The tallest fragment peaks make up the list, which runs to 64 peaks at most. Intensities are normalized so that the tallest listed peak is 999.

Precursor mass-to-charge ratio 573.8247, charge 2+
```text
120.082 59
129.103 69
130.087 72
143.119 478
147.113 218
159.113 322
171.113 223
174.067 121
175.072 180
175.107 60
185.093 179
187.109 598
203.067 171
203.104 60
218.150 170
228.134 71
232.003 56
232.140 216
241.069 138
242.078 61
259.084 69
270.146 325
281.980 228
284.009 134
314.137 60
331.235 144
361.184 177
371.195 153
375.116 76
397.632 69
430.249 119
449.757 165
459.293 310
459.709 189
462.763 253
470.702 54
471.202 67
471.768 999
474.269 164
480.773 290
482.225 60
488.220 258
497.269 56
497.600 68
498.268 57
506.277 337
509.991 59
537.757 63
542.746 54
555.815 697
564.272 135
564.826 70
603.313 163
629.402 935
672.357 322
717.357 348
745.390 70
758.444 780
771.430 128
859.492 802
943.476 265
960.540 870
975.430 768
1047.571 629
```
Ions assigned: {"129.103": "y1-18", "130.087": "y1-17", "143.119": "GI-28 internal", "147.113": "y1", "159.113": "a2", "171.113": "GI internal", "175.107": "TT-28 internal", "185.093": "TT-18 internal", "187.109": "b2", "203.104": "TT internal", "218.150": "y2", "270.146": "b3-18", "331.235": "y3", "371.195": "b4-18", "430.249": "y8^2", "459.293": "y4", "471.768": "y9-18^2", "480.773": "y9^2", "629.402": "y6", "758.444": "y7", "859.492": "y8", "960.540": "y9", "1047.571": "y10"}
Assignment: VSTTEGIQLAK (0.99)
Modifications: none; Theoretical neutral mass: 1145.6292 Da; Precursor error: +4.9 ppm; Source protein: Rho-related BTB domain-containing protein 3 (RHOBTB3, O94955); Organism: Homo sapiens; Measured neutral mass: 1145.635 Da; Residues the ladder does not order: G6-I7

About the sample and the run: In terms of species, the sample is from Homo sapiens. Spectra were acquired by HCD fragmentation.